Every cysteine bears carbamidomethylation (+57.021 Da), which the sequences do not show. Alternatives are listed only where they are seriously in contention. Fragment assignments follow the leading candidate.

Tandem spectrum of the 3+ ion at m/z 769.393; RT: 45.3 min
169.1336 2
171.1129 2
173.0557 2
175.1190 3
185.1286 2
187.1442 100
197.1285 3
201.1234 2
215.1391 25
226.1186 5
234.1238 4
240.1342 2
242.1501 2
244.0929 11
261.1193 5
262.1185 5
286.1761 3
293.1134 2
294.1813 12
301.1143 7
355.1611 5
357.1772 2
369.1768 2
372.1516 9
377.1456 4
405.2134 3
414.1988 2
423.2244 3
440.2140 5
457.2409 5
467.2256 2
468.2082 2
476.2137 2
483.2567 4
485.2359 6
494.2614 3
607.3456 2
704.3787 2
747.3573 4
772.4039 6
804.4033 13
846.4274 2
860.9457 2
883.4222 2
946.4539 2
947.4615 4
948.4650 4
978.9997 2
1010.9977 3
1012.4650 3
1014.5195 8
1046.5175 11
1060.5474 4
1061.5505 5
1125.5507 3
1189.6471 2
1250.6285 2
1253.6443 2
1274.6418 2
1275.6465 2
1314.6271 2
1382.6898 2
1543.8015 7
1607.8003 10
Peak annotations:
mz,ion
294.1813,y2
423.2244,y3
494.2614,y4
607.3456,y5
883.4222,y7
1012.4650,y8
1125.5507,y9
1253.6443,y10
1382.6898,y11
1607.8003,y13
804.4033,y13^2+
860.9457,y14^2+
1010.9977,y17^2+
1046.5175,y18^2+
215.1391,b2
286.1761,b3
405.2134,y3-18
369.1768,y6-17^2+
948.4650,y8-64
1061.5505,y9-64
1189.6471,y10-64
747.3573,y12-17^2+
1543.8015,y13-64
772.4039,y13-64^2+
978.9997,y17-64^2+
1014.5195,y18-64^2+
197.1285,b2-18
440.2140,b5-18
187.1442,a2
173.0557,int. GD
185.1286,int. IA
226.1186,int. PQ
242.1501,int. QL
244.0929,int. DQ
301.1143,int. GDQ
355.1611,int. PQE
357.1772,int. DQL
372.1516,int. AGDQ
414.1988,int. GDQL
483.2567,int. PQEK
Proposed peptides:
1. TIAGDQLPQEKLEEM[Oxidation]LAEFK - 99%
Modifications: oxidation on M15; Calculated mass: 2305.1512 Da; Explained intensity: 82%; Protein: 8-amino-7-oxononanoate synthase (COPRO5265_1289, B5Y9Z4); Residues: 77-96

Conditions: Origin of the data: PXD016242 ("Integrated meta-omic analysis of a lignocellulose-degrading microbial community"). Experimental condition: organism: SEM1b microbial consortium (Ruminiclostridium thermocellum, Coprothermobacter proteolyticus, Methanothermobacter thermautotrophicus and others); material: cells from culture; medium: spruce cellulose medium; time: 23 h. Proteins were cut into peptides with trypsin. Mass spectrometer: Q Exactive. Fragmentation method: HCD.